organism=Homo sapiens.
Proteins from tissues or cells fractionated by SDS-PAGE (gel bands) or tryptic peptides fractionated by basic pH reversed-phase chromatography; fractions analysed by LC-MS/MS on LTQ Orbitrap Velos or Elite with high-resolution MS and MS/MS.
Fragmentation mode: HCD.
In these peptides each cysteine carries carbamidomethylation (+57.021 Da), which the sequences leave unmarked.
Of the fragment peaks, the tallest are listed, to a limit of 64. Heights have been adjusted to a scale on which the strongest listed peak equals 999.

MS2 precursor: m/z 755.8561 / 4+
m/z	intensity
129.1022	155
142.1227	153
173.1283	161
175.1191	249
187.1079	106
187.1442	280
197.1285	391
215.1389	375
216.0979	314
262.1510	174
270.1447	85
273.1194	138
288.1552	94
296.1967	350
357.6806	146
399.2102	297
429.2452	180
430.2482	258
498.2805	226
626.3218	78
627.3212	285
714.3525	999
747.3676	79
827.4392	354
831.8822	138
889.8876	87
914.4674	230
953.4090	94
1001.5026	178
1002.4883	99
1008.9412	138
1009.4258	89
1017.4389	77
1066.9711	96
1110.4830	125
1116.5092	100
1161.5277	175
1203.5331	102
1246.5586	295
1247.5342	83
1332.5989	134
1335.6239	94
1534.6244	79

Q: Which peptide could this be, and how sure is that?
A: {"LTVSQGNTSVQQDKSDESDSSLSEVHRS": "confident, 99%"}

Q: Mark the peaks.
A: y6 714.3525, b2-H2O 197.1285, b2 215.1389, y7 827.4392, b3-H2O 296.1967, int SQ 216.0979, y3 399.2102, y23(2+) 1246.5586, y5 627.3212, a2 187.1442, y8 914.4674, y4 498.2805, y9 1001.5026, y2 262.1510, y6(2+) 357.6806, y15(2+) 831.8822, y18-NH3(2+) 1008.9412, int SQG 273.1194, y12 1332.5989, int VS 187.1079, int TVS 288.1552, int TVS-H2O 270.1447, y18(2+) 1017.4389

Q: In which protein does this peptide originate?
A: Kinesin-like protein KIF21A (KIF21A, Q7Z4S6), residues 1290 to 1317.

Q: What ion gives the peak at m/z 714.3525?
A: The annotation at m/z 714.3525 is y6, which stands for the last 6 residues (SEVHRS), charge 1+.